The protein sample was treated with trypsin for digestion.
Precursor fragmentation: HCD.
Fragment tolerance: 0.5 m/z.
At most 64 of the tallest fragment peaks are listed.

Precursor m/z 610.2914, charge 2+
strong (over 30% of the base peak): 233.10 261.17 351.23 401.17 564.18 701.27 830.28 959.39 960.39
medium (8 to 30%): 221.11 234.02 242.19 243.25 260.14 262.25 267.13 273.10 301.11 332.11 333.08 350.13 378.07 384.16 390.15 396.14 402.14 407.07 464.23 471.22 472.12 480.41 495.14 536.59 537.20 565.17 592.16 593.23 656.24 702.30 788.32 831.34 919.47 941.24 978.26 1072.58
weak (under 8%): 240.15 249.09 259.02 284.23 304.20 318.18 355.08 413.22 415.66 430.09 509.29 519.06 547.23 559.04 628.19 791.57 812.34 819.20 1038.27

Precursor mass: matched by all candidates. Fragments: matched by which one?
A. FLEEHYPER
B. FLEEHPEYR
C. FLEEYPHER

Option A, FLEEHYPER.

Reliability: high, 99%
Interpreted peaks: 233.10 a_2 | 401.17 y_3 | 564.18 y_4 | 701.27 y_5 | 959.39 y_7 | 261.17 b_2 | 351.23 y_5(2+) | 960.39 y_7 iso1 | 830.28 y_6 | 480.41 y_7(2+) | 702.30 y_5 iso1 | 384.16 y_3-17 | 831.34 y_6 iso1 | 402.14 y_3 iso1 | 565.17 y_4 iso1 | 390.15 b_3 | 656.24 b_5 | 1072.58 y_8 | 547.23 y_4-17 | 819.20 b_6 | 415.66 y_6(2+) | 812.34 y_6-18 | 304.20 y_2 | 519.06 b_4 | 628.19 a_5